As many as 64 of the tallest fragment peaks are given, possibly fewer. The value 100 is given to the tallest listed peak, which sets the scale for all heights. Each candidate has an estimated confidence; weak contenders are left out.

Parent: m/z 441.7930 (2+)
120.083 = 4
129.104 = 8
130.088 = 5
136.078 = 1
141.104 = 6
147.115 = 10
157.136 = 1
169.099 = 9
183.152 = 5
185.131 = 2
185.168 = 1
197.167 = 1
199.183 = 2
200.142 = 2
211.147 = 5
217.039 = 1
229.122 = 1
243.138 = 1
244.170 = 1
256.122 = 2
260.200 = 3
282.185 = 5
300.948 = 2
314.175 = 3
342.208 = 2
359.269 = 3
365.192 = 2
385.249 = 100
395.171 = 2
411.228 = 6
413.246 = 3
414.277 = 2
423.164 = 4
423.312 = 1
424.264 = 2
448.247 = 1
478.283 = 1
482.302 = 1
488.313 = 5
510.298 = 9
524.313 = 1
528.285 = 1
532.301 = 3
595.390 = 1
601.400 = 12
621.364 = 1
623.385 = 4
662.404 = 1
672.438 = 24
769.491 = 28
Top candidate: IPAIEVLK (0.99)
Elemental formula: C42H75N9O11 | Mass error: +14.5 ppm | Explained intensity: 87% | Backbone bonds with an ion: 7 of 7 | Neutral mass: 881.571 Da | Order not shown by the fragments: none
Marked peaks: y7++ = 385.25 | y7+ = 769.49 | y6+ = 672.44 | y5+ = 601.40 | y1+ = 147.12 | internal PAIEV = 510.30 | internal PA = 169.10 | y1-H2O+ = 129.10 | internal PAIE = 411.23 | internal PA-CO = 141.10 | a2+ = 183.15 | y4+ = 488.31 | b3+ = 282.19 | b2+ = 211.15 | y1-NH3+ = 130.09 | b6+ = 623.39 | y2+ = 260.20 | internal AIE = 314.18 | y3+ = 359.27 | internal AIEV = 413.25 | internal IEV = 342.21 | internal AI = 185.13 | internal AI-CO = 157.14 | b5+ = 524.31 | a6+ = 595.39 | internal IE = 243.14 | internal EV = 229.12

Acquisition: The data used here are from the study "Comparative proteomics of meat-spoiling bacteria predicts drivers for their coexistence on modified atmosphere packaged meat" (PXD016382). Experimental condition: material: bacterial cells; medium: meat simulation medium; time: exponential growth phase. The proteins were cleaved with trypsin. Fragmentation was carried out by HCD, with Q Exactive HF-X as the instrument.